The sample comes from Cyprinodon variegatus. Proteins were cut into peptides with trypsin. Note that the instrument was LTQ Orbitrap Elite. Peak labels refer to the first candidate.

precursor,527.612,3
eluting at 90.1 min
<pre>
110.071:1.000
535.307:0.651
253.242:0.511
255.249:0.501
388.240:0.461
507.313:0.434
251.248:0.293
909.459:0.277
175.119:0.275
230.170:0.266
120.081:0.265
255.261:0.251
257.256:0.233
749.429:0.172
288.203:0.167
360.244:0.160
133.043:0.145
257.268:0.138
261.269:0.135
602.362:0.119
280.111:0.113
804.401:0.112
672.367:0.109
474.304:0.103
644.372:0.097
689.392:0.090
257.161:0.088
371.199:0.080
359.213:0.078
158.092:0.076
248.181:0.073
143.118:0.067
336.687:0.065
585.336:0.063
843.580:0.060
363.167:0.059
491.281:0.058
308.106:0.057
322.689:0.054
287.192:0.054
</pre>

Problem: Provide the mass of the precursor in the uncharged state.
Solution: 1579.814 Da, which is the difference m/z − 1.00728 multiplied by 3.

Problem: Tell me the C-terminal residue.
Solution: Arginine, R.

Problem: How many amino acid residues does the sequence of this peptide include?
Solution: Residue count: 11.

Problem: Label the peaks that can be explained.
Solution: 175.12 (y1) | 474.30 (y4) | 602.36 (y5) | 749.43 (y6) | 909.46 (y7) | 287.19 (b1) | 388.24 (b2) | 535.31 (b3) | 672.37 (b4) | 336.69 (b4++) | 158.09 (y1-NH3) | 257.16 (y2-NH3) | 585.34 (y5-NH3) | 360.24 (a2) | 507.31 (a3) | 644.37 (a4) | 280.11 (C(cam)F-CO internal) | 308.11 (C(cam)F internal) | 363.17 (FQS internal) | 110.07 (immonium H) | 120.08 (immonium F) | 133.04 (immonium C(cam)) | 230.17 (intact tag)

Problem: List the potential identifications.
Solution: (tmt)-GTFHC(cam)FQSIVR
Match confidence: 99%

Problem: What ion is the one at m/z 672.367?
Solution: Ion: b4. m/z: 672.367. Corresponds to the first 4 residues (GTFH), charge 1+.